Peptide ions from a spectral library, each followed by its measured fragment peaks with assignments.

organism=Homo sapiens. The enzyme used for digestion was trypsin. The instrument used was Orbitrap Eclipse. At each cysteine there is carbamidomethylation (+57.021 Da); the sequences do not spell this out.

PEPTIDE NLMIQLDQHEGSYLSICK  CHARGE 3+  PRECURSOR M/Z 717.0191
961.461  100 y16++
895.940  72 y15++
200.139  71 a2+
228.134  42 b2+
839.398  35 y14++
359.175  30 b3+
830.888  21 y14-NH3++
775.369  20 y13++
1023.496  19
307.143  16 y2+
1022.995  13
718.827  11 y12++
927.460  10 y8+
507.260  9 y4+
830.393  9 y14-H2O++
1056.503  8 y9+
711.347  8 p-NH3+++
472.259  7 b4+
217.137  7 int. LM-CO
183.113  7
1193.561  7 y10+
181.539  6
331.180  6 a3+
952.952  5 y16-NH3++
661.314  5 y11++
373.190  4 int. MIQ
242.150  4 int. IQ
1436.646  4 y12+
420.228  4 y3+
155.118  4
620.344  4 y5+
597.285  4 y10++
652.804  4 y11-NH3++
1321.620  3 y11+
819.373  3
652.308  3 y11-H2O++
641.310  3 y16+++
1549.730  3 y13+
245.132  3 int. LM
679.338  3
682.333  3
681.665  3
783.406  3 y6+
887.431  3 y15-NH3++
952.456  3 y16-H2O++
1415.661  3
870.438  2 y7+
711.017  2 p-H2O+++
357.177  2 int. QLD
695.384  2 b6-H2O+
1017.533  2
342.148  2 b3-NH3+
886.935  2 y15-H2O++
995.461  2
289.133  2 y2-H2O+
705.667  2
1133.509  2
181.544  2
681.330  2
878.924  2
947.432  2
864.419  2
1371.653  2
1304.594  2 y11-NH3+
Reliability: 0.99

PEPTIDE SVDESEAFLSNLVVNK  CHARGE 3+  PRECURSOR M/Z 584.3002
773.451  100 y7+
870.366  72
159.113  55 a2+
886.535  40 y8+
360.224  39 y3+
459.293  35 y4+
570.259  34
755.339  33
983.449  33
686.420  30 y6+
187.108  25 b2+
865.357  24 b8+
261.156  24 y2+
166.123  23
718.289  22 b7+
700.278  22 b7-H2O+
187.144  22
1084.497  21
407.196  21
641.296  21
553.334  20
572.377  19 y5+
749.455  18
847.347  17 b8-H2O+
1033.604  16 y9+
425.276  16
375.232  14
535.324  14
181.543  13
324.228  12
666.418  12
276.155  11
756.425  11 y7-NH3+
215.139  11
648.408  11
853.340  11
245.077  11 int. DE
648.338  10
767.466  10
288.119  9 int. SEA
532.188  9
315.166  9 int. LSN
366.226  9
443.771  8 y8++
559.796  8
230.114  8
296.233  8
201.123  8 int. LS
1104.640  8 y10+
325.187  8
629.242  8 b6-H2O+
407.265  7
832.460  7
1197.580  7
731.445  7
258.145  7
217.082  7 int. ES
414.235  7 int. SNLV
679.257  7
704.864  6
229.118  6
538.360  6
343.198  6 y3-NH3+
966.424  6
Reliability: 0.99